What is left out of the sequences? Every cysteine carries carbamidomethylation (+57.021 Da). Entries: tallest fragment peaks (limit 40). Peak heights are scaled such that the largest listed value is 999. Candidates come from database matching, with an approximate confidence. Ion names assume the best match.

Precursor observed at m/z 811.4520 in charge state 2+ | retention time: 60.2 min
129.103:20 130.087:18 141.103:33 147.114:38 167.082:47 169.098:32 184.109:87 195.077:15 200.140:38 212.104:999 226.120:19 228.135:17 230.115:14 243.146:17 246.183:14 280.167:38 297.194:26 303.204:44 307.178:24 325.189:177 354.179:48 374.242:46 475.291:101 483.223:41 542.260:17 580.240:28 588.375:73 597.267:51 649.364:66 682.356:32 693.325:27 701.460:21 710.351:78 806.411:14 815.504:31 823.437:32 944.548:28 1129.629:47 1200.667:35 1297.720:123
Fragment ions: y1 (147.114); y2 (246.183); y3 (303.204); y4 (374.242); y5 (475.291); y6 (588.375); y7 (701.460); y8 (815.504); y9 (944.548); y11 (1129.629); y12 (1200.667); y13 (1297.720); y13^2 (649.364); b2 (212.104); b3 (325.189); y1-18 (129.103); y1-17 (130.087); b2-17 (195.077); b3-18 (307.178); a2 (184.109); a3 (297.194); int(PA-28) (141.103); int(PA) (169.098); int(NL-28) (200.140); int(PAG) (226.120); int(NL) (228.135); int(TAG) (230.115); int(PAGQ) (354.179); int(PAGQE) (483.223); int(PAGQEN) (597.267)
Rank 1: PNLPAGQENIITAGVK
Confidence in the match: secure, 99%
Elemental formula: C71H120N20O23; Matched intensity: 88%; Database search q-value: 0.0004; Order not shown by the fragments: P1-N2, G6-Q7

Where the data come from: Digestion: trypsin. Run on Orbitrap Fusion Lumos, fragmented with HCD.